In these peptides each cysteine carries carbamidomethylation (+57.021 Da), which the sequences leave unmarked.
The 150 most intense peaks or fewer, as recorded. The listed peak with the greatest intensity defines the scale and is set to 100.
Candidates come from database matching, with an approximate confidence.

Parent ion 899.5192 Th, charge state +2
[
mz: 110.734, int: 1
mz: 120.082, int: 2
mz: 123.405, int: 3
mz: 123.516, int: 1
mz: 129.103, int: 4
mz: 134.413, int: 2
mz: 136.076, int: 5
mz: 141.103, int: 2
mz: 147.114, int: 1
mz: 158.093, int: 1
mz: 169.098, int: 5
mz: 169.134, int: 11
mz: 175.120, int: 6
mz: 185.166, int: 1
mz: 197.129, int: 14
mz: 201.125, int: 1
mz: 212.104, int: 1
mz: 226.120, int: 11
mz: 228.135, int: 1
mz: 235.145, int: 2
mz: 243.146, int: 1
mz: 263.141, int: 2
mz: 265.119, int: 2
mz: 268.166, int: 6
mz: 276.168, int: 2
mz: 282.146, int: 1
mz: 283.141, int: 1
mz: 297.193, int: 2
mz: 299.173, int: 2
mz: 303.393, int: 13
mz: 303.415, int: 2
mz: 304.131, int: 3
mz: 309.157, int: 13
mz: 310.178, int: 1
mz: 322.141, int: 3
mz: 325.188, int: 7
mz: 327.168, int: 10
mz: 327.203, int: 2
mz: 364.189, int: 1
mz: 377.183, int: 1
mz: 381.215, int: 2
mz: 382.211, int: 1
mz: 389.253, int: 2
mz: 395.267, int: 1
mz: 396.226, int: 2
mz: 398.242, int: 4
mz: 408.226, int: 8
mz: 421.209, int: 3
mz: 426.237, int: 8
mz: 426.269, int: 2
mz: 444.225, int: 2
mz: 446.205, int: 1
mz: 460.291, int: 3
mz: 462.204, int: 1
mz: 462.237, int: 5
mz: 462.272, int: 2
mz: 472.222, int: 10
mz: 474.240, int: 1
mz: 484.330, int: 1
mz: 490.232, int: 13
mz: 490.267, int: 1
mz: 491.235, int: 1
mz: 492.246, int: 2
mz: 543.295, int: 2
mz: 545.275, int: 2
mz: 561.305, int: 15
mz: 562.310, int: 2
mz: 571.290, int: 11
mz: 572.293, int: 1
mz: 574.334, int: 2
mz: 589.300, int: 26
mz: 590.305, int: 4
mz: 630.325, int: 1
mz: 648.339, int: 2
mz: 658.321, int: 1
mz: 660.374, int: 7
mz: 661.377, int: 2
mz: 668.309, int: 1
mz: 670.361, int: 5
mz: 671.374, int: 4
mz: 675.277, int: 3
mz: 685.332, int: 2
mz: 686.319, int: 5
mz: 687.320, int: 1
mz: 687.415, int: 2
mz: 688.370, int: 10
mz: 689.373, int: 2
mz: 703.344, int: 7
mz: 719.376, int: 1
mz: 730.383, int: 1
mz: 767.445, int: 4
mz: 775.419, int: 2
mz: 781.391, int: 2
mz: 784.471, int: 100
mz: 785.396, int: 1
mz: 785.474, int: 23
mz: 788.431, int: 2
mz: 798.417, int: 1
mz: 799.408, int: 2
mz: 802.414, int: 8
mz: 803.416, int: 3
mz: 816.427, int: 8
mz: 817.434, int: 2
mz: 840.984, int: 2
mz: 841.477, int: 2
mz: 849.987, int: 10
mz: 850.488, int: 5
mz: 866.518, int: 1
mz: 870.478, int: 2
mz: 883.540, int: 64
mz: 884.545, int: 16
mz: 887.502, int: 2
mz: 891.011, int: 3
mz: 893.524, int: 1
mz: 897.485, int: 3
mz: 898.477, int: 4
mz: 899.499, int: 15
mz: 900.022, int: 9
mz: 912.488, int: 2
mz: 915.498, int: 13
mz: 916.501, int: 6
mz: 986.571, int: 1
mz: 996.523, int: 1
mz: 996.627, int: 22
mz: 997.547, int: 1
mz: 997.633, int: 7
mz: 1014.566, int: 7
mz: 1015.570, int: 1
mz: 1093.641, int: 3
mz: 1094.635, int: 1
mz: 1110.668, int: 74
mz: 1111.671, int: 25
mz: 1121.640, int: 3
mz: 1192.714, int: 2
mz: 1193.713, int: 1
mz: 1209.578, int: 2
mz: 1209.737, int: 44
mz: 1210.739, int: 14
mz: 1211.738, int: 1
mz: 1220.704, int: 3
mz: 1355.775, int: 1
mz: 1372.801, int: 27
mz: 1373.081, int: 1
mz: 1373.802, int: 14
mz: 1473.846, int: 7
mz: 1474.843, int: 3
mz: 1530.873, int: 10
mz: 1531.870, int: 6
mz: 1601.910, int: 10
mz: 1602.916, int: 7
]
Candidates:
#1 VPAGTYVNIVPLNALTR [0.99]
Theoretical neutral mass: 1797.0149 Da | Mass error: +5.0 ppm | Intensity explained: 81% | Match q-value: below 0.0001 | Protein match: Probable cytochrome P450 12a4, mitochondrial (Cyp12a4, Q9VE00) | Protein positions: 417-433 | Species: Drosophila melanogaster | Precursor neutral mass: 1797.024 Da
Annotated peaks: 784.471 (y7), 1110.668 (y10), 883.540 (y8), 1209.737 (y11), 1372.801 (y12), 589.300 (b6), 1111.671 (y10 isotope), 785.474 (y7 isotope), 996.627 (y9), 884.545 (y8 isotope), 561.305 (a6), 1373.802 (y12 isotope), 1210.739 (y11 isotope), 197.129 (b2), 490.232 (PAGTY internal), 915.498 (b9), 226.120 (PAG internal), 571.290 (b6-H2O), 169.134 (a2), 327.168 (PAGT internal), 849.987 (y16++), 1601.910 (y15), 688.370 (b7), 1530.873 (y14), 408.226 (b5-H2O), 802.414 (b8), 426.237 (b5), 1602.916 (y15 isotope), 1473.846 (y13), 997.633 (y9 isotope), 325.188 (b4), 660.374 (a7), 1014.566 (b10), 175.120 (y1), 268.166 (b3), 1531.870 (y14 isotope), 916.501 (b9 isotope), 169.098 (PA internal), 136.076 (immonium Y), 670.361 (b7-H2O), 850.488 (y16++ isotope), 398.242 (a5), 590.305 (b6 isotope), 767.445 (y7-NH3), 421.209 (GTYV internal), 1093.641 (y10-NH3), 897.485 (b9-H2O), 1474.843 (y13 isotope), 304.131 (GTY-H2O internal), 891.011 (prec-NH3++), 460.291 (y4), 322.141 (GTY internal), 803.416 (b8 isotope), 574.334 (y5), 141.103 (PA-CO internal), 299.173 (LNA internal), 687.415 (y6), 389.253 (y3), 276.168 (y2), 396.226 (PLNA internal), 840.984 (y16-H2O++), 887.502 (a9), 1192.714 (y11-NH3), 689.373 (b7 isotope), 562.310 (a6 isotope), 661.377 (a7 isotope), 297.193 (a4), 327.203 (VNI internal), 263.141 (YV internal), 265.119 (TY internal), 235.145 (YV-CO internal), 491.235 (PAGTY internal isotope), 1015.570 (b10 isotope), 377.183 (YVN internal), 228.135 (NI internal), 866.518 (y8-NH3), 490.267 (YVNI internal), 364.189 (TYV internal), 1211.738 (y11 2nd isotope), 1094.635 (y10-NH3 isotope), 572.293 (b6-H2O isotope), 1193.713 (y11-NH3 isotope), 997.547 (b10-NH3), 986.571 (a10), 1355.775 (y12-NH3), 158.093 (y1-NH3)

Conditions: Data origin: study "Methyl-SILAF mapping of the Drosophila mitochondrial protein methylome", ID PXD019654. Origin (species): Drosophila melanogaster. Digestion enzyme: trypsin. Fragmentation by HCD.